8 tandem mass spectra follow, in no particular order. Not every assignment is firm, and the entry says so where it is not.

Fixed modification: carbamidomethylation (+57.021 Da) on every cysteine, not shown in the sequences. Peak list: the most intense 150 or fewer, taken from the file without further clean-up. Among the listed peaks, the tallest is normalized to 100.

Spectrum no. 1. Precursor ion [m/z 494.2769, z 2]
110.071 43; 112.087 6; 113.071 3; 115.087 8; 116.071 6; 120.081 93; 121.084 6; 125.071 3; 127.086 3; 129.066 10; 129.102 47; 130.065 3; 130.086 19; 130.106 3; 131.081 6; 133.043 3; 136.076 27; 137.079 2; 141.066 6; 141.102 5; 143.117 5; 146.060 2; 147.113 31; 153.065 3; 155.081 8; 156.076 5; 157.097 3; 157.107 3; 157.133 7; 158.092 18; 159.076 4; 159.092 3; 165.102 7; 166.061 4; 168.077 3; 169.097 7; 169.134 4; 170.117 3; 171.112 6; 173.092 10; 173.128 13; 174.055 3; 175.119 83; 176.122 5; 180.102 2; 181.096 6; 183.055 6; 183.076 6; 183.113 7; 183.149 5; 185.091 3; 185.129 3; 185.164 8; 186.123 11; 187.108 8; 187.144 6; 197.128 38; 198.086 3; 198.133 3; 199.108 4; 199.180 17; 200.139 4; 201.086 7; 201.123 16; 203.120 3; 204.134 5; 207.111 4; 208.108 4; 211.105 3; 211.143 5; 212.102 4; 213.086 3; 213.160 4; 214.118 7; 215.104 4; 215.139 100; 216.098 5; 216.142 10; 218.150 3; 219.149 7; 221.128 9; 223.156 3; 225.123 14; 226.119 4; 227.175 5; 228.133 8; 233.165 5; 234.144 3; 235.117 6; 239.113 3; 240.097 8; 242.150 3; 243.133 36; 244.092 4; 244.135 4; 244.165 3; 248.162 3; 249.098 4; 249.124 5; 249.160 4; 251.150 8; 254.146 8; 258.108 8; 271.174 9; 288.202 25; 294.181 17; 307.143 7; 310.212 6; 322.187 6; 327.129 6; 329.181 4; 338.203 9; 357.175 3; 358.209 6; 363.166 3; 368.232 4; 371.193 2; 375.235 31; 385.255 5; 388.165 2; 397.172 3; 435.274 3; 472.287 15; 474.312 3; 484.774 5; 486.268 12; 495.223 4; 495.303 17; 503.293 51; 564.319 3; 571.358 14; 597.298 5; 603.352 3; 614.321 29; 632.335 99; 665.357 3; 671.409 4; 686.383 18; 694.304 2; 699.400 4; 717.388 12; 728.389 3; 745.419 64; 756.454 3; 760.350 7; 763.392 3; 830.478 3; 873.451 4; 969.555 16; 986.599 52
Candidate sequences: {"ELIEQSLR": "98%"}
Marked peaks: {"175.119": "y1", "288.202": "y2", "375.235": "y3", "503.293": "y4", "632.335": "y5", "745.419": "y6", "243.133": "b2", "157.107": "y1-H2O", "158.092": "y1-NH3", "271.174": "y2-NH3", "358.209": "y3-NH3", "486.268": "y4-NH3", "614.321": "y5-H2O", "728.389": "y6-NH3", "225.123": "b2-H2O", "215.139": "a2", "329.181": "int. QSL", "371.193": "int. IEQ", "112.087": "immonium R-NH3", "176.122": "y1 13C", "216.142": "a2 13C", "244.135": "b2 13C"}

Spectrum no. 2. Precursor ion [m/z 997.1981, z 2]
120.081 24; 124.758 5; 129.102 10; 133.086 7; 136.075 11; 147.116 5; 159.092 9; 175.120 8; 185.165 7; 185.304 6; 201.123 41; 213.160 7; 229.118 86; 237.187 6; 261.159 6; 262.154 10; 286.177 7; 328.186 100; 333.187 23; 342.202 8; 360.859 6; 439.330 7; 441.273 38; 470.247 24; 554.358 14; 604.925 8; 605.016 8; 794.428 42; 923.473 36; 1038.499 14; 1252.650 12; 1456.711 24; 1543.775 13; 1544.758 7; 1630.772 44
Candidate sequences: no peptide assigned

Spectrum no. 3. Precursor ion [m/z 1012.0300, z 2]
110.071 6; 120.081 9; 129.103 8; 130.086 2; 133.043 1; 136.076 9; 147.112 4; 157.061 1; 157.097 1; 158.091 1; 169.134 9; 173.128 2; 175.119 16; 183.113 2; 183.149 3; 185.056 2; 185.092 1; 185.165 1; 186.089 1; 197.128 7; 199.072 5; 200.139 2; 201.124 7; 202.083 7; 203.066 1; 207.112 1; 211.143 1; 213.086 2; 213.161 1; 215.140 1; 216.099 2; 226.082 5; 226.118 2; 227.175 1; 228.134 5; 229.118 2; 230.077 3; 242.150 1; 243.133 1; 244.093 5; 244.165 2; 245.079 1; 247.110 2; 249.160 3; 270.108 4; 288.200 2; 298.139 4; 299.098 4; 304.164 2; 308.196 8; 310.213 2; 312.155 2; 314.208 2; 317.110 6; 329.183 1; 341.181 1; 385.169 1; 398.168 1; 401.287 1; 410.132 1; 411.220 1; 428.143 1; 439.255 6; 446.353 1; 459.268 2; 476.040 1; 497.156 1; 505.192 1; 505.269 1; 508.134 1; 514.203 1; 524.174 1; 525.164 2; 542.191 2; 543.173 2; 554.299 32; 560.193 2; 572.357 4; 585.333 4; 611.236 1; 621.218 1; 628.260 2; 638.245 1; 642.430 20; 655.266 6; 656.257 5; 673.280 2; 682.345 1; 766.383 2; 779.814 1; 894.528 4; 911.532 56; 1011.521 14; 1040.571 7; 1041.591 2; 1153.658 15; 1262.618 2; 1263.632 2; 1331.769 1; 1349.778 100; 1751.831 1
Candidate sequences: unknown

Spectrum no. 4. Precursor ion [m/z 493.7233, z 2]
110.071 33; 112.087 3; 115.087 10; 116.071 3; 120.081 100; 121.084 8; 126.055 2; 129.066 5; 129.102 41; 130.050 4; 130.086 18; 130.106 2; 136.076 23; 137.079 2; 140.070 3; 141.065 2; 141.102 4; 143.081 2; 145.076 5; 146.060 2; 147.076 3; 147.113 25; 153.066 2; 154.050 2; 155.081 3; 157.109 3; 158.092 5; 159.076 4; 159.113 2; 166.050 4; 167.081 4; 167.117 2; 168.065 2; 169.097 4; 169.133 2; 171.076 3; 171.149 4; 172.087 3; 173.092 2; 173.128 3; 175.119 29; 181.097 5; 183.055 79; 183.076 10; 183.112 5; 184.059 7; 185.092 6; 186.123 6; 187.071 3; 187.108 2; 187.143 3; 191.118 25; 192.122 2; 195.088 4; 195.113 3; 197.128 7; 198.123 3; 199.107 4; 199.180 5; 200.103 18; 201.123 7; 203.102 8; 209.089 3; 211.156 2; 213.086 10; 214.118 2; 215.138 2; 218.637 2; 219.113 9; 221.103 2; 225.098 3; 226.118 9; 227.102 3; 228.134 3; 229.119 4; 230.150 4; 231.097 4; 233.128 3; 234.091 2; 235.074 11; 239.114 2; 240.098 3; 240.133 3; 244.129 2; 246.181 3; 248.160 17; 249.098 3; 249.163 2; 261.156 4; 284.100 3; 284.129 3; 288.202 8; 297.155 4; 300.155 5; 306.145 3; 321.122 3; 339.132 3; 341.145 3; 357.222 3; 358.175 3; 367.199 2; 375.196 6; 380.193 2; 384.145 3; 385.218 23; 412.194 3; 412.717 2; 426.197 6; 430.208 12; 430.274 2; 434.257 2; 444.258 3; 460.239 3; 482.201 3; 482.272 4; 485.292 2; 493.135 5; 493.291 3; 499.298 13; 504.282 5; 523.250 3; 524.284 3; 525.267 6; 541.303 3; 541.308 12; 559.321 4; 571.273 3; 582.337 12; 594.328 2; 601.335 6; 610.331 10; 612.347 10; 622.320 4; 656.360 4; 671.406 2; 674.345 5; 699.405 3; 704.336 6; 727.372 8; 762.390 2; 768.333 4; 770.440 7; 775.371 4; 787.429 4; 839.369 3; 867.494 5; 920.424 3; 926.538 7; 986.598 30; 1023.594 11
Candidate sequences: unidentified

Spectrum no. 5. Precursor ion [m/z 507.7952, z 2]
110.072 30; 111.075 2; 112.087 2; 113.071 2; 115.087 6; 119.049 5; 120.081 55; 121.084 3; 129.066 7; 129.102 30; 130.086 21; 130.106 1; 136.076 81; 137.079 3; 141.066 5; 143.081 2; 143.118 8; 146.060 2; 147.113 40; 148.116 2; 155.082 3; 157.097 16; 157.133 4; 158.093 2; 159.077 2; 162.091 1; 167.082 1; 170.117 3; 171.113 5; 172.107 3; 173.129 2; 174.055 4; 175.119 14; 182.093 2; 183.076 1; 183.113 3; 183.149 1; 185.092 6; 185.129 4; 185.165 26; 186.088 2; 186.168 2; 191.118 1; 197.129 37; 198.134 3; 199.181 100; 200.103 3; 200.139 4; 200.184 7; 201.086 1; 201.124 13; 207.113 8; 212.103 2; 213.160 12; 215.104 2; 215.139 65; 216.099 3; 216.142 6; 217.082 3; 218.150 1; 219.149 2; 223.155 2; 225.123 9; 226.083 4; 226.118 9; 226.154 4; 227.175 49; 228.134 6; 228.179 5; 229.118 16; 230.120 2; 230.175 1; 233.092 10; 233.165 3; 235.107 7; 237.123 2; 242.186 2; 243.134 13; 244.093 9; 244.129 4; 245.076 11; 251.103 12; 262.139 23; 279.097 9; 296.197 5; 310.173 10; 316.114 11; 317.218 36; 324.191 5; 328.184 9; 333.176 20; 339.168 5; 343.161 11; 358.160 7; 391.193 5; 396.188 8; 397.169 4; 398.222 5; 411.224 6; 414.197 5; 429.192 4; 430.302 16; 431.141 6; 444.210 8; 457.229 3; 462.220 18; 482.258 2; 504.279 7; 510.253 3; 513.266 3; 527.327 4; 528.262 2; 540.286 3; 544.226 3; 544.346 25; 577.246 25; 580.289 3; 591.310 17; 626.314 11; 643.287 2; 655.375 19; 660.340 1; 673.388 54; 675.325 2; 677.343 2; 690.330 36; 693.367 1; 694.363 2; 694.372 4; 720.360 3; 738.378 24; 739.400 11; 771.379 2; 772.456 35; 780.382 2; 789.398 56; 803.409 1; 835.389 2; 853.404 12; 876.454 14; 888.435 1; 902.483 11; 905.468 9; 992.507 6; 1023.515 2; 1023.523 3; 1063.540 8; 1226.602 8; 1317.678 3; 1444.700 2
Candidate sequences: {"ELVENIGLK": "98%"}
Marked peaks: {"147.113": "y1", "317.218": "y3", "430.302": "y4", "544.346": "y5", "673.388": "y6", "772.456": "y7", "243.134": "b2", "129.102": "y1-H2O", "130.086": "y1-NH3", "242.186": "y2-H2O", "655.375": "y6-H2O", "225.123": "b2-H2O", "324.191": "b3-H2O", "215.139": "a2", "343.161": "int. VEN", "414.197": "int. ENIG", "130.106": "y1-H2O 13C", "148.116": "y1 13C", "216.142": "a2 13C"}

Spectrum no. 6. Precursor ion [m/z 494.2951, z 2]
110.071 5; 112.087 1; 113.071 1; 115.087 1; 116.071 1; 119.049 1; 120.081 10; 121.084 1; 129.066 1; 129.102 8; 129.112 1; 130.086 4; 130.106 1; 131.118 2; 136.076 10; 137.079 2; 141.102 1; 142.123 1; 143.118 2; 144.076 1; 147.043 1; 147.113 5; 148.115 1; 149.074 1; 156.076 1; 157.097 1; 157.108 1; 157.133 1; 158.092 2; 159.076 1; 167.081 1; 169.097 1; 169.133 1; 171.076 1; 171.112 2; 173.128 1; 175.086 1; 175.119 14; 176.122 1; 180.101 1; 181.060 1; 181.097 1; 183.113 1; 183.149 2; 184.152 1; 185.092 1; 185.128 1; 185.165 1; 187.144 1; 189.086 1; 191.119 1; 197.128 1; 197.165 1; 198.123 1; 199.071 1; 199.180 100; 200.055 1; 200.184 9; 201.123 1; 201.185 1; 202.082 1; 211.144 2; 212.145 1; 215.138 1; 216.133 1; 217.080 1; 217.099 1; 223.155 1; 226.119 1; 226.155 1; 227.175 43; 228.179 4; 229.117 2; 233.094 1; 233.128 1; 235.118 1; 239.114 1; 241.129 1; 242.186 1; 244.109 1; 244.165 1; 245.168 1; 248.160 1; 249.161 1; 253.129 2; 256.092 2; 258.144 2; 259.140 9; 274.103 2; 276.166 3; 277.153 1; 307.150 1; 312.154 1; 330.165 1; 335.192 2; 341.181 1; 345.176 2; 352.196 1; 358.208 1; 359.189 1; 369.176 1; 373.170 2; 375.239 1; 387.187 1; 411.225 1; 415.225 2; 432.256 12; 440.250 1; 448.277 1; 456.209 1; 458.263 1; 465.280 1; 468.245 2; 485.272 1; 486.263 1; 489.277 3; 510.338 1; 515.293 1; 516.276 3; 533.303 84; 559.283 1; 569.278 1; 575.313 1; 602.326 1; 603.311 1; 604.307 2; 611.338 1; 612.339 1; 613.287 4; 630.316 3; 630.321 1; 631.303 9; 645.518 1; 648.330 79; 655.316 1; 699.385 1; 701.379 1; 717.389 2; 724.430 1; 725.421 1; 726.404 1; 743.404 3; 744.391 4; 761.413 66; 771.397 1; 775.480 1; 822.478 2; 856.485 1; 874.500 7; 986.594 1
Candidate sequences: unknown

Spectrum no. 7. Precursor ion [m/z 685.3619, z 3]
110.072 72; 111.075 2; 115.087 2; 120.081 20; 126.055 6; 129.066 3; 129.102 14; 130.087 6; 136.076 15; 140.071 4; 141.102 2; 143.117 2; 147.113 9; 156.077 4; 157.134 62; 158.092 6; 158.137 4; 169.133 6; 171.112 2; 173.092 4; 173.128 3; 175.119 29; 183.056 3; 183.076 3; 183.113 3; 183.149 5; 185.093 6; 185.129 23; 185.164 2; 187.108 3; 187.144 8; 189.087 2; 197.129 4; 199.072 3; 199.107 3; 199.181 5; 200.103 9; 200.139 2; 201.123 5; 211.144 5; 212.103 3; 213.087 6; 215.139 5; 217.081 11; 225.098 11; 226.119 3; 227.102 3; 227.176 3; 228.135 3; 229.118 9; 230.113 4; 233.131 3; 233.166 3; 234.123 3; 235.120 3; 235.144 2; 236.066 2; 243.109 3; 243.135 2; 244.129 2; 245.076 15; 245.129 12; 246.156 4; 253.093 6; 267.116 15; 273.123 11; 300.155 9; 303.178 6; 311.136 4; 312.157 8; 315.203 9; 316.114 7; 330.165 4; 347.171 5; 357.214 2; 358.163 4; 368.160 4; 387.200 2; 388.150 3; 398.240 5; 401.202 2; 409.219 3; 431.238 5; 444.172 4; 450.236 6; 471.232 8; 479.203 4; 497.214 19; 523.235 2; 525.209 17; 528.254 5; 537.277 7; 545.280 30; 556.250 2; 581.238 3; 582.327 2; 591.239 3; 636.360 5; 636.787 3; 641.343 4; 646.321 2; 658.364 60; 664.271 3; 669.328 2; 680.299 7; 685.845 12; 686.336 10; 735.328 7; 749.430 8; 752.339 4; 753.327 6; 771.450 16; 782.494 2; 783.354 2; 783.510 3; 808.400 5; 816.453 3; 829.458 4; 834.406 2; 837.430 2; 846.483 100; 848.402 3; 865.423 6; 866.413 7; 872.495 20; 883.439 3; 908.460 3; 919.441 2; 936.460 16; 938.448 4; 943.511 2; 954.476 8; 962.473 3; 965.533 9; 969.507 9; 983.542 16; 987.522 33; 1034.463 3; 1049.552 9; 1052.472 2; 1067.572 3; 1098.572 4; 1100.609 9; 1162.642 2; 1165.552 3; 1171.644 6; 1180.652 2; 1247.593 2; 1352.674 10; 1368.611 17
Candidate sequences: no peptide assigned

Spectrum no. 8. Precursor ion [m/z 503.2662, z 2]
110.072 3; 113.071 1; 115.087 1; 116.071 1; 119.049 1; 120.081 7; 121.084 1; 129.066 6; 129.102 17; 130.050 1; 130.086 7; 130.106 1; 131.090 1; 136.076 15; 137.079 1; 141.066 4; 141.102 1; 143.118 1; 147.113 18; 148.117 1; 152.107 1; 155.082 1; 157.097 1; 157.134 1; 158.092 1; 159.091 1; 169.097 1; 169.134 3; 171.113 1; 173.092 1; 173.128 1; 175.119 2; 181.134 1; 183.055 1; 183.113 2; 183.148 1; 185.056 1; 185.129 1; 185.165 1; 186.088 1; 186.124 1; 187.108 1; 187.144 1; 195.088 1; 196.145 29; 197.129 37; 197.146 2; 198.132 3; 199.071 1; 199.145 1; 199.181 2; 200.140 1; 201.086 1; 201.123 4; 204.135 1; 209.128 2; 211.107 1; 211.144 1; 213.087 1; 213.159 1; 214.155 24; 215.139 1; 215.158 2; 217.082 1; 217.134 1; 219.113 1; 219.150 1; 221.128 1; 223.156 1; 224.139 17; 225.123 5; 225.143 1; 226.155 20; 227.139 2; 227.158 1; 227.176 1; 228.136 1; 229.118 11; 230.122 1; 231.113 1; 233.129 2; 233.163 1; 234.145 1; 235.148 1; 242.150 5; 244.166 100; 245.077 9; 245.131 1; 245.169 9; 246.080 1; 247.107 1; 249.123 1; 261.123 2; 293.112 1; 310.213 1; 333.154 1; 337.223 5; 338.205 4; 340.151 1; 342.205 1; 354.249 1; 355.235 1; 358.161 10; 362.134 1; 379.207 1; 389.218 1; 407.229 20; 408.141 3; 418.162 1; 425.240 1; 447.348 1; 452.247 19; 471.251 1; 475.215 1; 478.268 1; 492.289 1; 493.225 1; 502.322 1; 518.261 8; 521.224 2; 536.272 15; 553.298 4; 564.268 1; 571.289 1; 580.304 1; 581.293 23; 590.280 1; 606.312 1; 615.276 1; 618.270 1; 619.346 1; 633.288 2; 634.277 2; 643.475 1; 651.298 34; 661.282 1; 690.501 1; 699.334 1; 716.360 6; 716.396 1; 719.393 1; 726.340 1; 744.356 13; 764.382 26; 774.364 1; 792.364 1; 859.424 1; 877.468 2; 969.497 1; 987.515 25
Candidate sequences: none found

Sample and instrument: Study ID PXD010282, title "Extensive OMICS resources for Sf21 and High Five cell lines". Species in the dataset: Spodoptera frugiperda and Trichoplusia ni. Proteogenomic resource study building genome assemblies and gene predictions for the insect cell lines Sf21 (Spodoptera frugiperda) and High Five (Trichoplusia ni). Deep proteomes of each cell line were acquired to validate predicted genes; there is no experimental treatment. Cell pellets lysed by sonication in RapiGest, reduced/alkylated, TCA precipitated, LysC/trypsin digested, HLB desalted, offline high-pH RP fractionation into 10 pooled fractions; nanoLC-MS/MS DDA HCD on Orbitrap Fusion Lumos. Protease used: trypsin. Note that fragments of known charge are reported as if singly charged.